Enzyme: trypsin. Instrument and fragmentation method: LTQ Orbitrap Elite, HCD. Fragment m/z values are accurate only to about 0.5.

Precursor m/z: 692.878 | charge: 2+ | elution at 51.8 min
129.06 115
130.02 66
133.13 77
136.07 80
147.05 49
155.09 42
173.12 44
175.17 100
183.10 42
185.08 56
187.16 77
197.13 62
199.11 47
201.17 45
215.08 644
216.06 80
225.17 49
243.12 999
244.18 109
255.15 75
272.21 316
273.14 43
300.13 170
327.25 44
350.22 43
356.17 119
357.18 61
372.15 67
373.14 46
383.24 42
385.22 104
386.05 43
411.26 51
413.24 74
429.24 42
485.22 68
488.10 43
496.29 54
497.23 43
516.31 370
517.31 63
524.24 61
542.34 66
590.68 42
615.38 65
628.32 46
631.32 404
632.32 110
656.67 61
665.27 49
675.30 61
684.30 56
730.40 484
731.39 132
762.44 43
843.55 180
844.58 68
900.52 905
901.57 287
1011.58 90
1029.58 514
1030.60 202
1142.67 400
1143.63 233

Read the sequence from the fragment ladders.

The precursor is at m/z 692.878, its charge is 2+, and its neutral mass is 1383.741 Da.

y-ion series, C-terminus onward, starting at 19.018 (water plus a proton):
y1 175.17: +156.15 = R
y2 272.21: +97.04 = P
y3 385.22: +113.01 = L/I
y4 516.31: +131.09 = M
y5 631.32: +115.01 = D
y6 730.40: +99.08 = V
y7 843.55: +113.15 = L/I
y8 900.52: +56.97 = G
y9 1029.58: +129.06 = E
y10 1142.67: +113.09 = L/I
Step from the final y ion to the whole peptide (MH+): 242.08 = perhaps E + L/I, or K/Q + N (order unknown)

b series | from N-terminus | start H+ (1.007):
b2 243.12: +242.11 = perhaps E + L/I, or K/Q + N (order unknown)
b3 356.17: +113.05 = L/I
b4 485.22: +129.05 = E
b5 542.34: +57.12 = G

Putting the steps together: <gap 242.11>LEGLVDMLPR. This is not a full sequence. Leu and Ile weigh the same, so both are written L.

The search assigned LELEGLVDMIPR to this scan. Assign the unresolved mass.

242.11 = LE (calculated 242.127)
The peptide's calculated mass is 1383.743 Da.

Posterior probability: 0.99
Peak annotations: 175.17 y1, 215.08 a2, 225.17 b2-H2O, 243.12 b2, 255.15 y2-NH3, 272.21 y2, 356.17 b3, 385.22 y3, 485.22 b4, 516.31 y4, 517.31 y4 13C, 524.24 b5-H2O, 542.34 b5, 631.32 y5, 632.32 y5 13C, 730.40 y6, 731.39 y6 13C, 843.55 y7, 844.58 y7 13C, 900.52 y8, 901.57 y8 13C, 1011.58 y9-H2O, 1029.58 y9, 1030.60 y9 13C, 1142.67 y10, 1143.63 y10 13C